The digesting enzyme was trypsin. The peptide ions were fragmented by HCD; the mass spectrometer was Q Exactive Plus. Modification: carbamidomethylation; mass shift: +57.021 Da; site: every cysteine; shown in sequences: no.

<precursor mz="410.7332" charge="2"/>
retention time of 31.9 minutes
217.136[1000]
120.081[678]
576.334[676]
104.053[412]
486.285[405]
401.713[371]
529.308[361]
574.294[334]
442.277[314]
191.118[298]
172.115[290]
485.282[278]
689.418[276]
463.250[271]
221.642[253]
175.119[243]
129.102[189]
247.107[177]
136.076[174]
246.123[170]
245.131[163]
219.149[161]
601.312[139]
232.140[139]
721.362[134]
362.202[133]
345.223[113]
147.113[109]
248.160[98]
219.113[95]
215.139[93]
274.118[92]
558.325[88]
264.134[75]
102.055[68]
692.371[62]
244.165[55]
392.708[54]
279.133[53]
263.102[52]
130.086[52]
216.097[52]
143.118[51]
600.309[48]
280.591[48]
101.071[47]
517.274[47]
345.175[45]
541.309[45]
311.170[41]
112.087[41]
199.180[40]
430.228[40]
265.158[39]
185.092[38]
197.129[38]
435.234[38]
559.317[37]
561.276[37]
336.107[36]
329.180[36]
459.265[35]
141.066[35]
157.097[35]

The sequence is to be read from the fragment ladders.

Precursor neutral mass is 819.452 Da (m/z 410.7332, charge state 2+).

y ladder from the C-terminus, baseline water + proton = 19.018:
y1 147.113: +128.095 = K
y2 248.160: +101.047 = T
y3 362.202: +114.042 = N
y4 463.250: +101.048 = T
y5 576.334: +113.084 = L/I
y6 689.418: +113.084 = L/I
Intact peptide (MH+) less the final y ion: 131.04 = M

Reading from the N-terminal end, the b series starts at a proton (1.007):
b2 245.131: +244.124 = a gap that may be F + P, or L/I + M (this step gives no order)
b4 459.265: +214.134 = a gap that may be L/I + T (this step gives no order)
The last b ion falls 343.18 short of MH+ minus water, which corresponds to a gap of unknown composition

The sequence assigned to this spectrum is MLLTNTK, and its computed mass is 819.452 Da. The masses do not tell L from I, so that choice is not read from the ladders.

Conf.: 99%
Annotation: 147.113: y1, 248.160: y2, 362.202: y3, 463.250: y4, 576.334: y5, 689.418: y6, 245.131: b2, 459.265: b4, 129.102: y1-H2O, 130.086: y1-NH3, 345.175: y3-NH3, 558.325: y5-H2O, 217.136: a2, 311.170: int(LTN-H2O), 329.180: int(LTN), 430.228: int(LTNT), 104.053: M immonium